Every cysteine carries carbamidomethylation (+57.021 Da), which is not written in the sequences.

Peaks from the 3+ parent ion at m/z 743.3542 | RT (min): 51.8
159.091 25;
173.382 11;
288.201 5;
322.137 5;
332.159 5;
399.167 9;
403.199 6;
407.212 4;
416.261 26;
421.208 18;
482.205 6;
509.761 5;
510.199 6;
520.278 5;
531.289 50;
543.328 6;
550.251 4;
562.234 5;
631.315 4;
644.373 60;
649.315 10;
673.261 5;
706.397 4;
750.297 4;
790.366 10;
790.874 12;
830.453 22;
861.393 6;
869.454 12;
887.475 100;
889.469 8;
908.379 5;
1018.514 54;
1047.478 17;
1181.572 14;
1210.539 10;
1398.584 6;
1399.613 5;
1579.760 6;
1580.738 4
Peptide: VSYAVQ(+0.98)PDWYMGWLDGALR (prob. 99%)
Modified residues: deamidation on Q6; Molecular formula: C104H146N24O29S; Monoisotopic mass: 2227.0408 Da; Explained intensity: 86%; Bonds covered: 12 of 18; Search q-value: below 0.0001; Protein match: Cytochrome bc1 complex cytochrome b subunit (qcrB, A0A0D8FWC6); Position in protein: 293-311; Taxon: Ferrimicrobium acidiphilum; Precursor neutral mass: 2227.041 Da; Order taken from the database: V1-A4, P7-D8, G16-A17, L18-R19
Fragment assignments: y2 288.201, y4 416.261, y5 531.289, y6 644.373, y7 830.453, y8 887.475, y9 1018.514, y9^2+ 509.761, y10 1181.572, y13^2+ 790.366, b4 421.208, b5 520.278, b6 649.315, b8 861.393, b9 1047.478, b10 1210.539, y7-NH3^2+ 407.212, y8-H2O 869.454, b3-H2O 332.159, b4-H2O 403.199, b6-H2O 631.315, internal-PDW 399.167, internal-PDWY 562.234, internal-PDWYMG 750.297, immonium W 159.091, y13^2+ iso1 790.874

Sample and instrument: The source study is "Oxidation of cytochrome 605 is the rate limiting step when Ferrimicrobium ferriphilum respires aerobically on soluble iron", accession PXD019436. Organism of origin: Ferrimicrobium acidiphilum DSM 19497. Conditions of this sample: strain: DSM 19497; material: cells. Proteins were proteolysed with trypsin. Precursors were fragmented using HCD; instrument: Orbitrap Fusion.